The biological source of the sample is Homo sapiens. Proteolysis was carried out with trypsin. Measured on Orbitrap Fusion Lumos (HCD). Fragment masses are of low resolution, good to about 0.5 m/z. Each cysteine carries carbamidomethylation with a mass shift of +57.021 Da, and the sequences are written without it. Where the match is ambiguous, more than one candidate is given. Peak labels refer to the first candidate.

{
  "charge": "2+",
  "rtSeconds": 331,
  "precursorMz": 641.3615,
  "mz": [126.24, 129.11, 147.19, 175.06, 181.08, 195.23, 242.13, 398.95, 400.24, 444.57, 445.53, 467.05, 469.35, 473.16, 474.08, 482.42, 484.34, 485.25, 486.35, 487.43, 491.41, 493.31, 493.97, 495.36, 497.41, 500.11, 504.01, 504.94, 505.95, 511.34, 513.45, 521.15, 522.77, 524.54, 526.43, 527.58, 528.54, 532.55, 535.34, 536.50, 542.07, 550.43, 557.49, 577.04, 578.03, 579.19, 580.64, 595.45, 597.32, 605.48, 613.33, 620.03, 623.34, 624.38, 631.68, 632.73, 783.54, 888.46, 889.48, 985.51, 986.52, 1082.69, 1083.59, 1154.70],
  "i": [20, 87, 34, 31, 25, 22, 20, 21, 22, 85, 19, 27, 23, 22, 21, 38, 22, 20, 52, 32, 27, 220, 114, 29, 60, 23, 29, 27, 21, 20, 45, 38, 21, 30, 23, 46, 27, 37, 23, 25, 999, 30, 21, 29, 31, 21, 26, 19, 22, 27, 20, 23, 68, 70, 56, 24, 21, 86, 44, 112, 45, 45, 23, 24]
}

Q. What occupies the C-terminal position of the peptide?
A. Residue: lysine (K).

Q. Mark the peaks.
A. 147.19 is y1 +K, 888.46 is y9, 444.57 is y9++, 985.51 is y10 +P, 493.31 is y10++, 1082.69 is y11 +P, 542.07 is y11++, 491.41 is b5, 129.11 is y1-H2O, 242.13 is y2-H2O, 473.16 is b5-H2O, 889.48 is y9 isotope, 986.52 is y10 isotope, 1083.59 is y11 isotope

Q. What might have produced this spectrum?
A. KAPPPSGASQTIK
Certainty: 99%